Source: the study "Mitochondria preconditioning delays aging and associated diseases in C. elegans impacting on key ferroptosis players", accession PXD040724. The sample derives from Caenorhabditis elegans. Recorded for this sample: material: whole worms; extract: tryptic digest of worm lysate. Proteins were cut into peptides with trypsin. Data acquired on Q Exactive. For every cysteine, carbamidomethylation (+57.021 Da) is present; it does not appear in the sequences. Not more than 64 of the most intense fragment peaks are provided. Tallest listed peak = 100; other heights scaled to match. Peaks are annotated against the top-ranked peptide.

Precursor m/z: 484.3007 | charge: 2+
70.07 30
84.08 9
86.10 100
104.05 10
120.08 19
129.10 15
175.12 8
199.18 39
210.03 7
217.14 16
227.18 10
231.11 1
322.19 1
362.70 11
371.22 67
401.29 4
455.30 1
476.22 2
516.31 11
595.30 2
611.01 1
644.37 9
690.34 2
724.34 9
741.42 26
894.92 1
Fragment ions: 86.10 -> L/I immonium, 371.22 -> y6++, 199.18 -> a2, 70.07 -> P immonium, 741.42 -> y6, 362.70 -> y6-NH3++, 516.31 -> y4, 227.18 -> b2, 644.37 -> y5, 175.12 -> y1, 401.29 -> y3
Assignment: LIPQDLLR
Chance of being right: 0.99
Mods: none | Precursor error: +0.7 ppm | Share of listed intensity explained: 77% | From protein: DNA replication licensing factor MCM2 (mcm-2, Q9XXI9) | Protein positions: 688-695 | Taxon: Caenorhabditis elegans | Observed mass: 966.587 Da | Order not fixed by the main ion series: none